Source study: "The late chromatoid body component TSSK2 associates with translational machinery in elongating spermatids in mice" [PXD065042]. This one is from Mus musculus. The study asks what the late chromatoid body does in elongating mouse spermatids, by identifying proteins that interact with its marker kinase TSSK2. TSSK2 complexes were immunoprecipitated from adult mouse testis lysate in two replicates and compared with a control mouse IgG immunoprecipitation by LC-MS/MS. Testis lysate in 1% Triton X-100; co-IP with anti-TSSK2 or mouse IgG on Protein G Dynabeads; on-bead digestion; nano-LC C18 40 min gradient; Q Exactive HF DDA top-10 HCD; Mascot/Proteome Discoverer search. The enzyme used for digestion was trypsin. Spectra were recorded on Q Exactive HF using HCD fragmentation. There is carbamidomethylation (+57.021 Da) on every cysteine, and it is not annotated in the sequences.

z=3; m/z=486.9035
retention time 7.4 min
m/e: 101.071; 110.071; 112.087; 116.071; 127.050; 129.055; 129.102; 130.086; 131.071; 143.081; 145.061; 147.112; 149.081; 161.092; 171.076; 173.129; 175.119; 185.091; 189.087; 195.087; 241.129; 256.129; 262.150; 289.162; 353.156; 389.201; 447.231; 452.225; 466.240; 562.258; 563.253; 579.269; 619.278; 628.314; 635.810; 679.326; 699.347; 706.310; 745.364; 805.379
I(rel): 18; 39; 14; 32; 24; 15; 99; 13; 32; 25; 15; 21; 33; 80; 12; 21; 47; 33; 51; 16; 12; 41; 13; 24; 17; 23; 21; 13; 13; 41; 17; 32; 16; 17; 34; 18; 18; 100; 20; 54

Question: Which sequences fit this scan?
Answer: TSLGTGHVSNSENR (very strong)

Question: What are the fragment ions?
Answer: 110.071 = Imm-H | 112.087 = Imm-R-17 | 161.092 = a2 | 171.076 = b2-18 | 175.119 = y1 | 189.087 = b2 | 195.087 = int. GH | 289.162 = y2 | 353.156 = int. GTGH | 579.269 = y11^2 | 619.278 = y5 | 635.810 = y12^2 | 679.326 = y13^2 | 706.310 = y6 | 805.379 = y7

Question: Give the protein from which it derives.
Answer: Junctional cadherin 5-associated protein (Jcad, Q5DTX6), residues 59 to 72.